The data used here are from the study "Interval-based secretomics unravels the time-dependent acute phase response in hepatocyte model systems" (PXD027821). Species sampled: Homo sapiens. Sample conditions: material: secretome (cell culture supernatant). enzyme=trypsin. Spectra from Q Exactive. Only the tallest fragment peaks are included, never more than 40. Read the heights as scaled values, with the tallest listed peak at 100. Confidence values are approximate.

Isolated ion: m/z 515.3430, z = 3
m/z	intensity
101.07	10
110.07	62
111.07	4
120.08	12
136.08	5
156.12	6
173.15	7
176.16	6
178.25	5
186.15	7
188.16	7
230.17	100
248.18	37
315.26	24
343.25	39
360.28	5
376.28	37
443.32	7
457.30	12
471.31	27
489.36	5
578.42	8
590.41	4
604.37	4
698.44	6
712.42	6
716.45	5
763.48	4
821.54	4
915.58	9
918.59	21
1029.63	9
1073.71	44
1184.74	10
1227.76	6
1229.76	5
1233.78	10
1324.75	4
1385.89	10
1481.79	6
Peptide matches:
* (+229.16)-LQPGSVK(+229.16)K(+229.16) (confident)
Formula: C62[13C]12H129N14[15N]3O17; Monoisotopic mass: 1543.0066 Da; Share of listed intensity explained: 52%; Bond coverage: 4 of 7; Neutral mass: 1543.007 Da; Residues the ladder does not order: P3-S5, V6-K7
Annotated peaks: {"101.07": "immonium Q", "230.17": "tag ion", "315.26": "a1", "343.25": "b1", "376.28": "y1", "443.32": "a2", "471.31": "b2", "698.44": "PGSVK(+229.16) internal", "712.42": "b5", "1073.71": "y6", "1184.74": "y7-NH3"}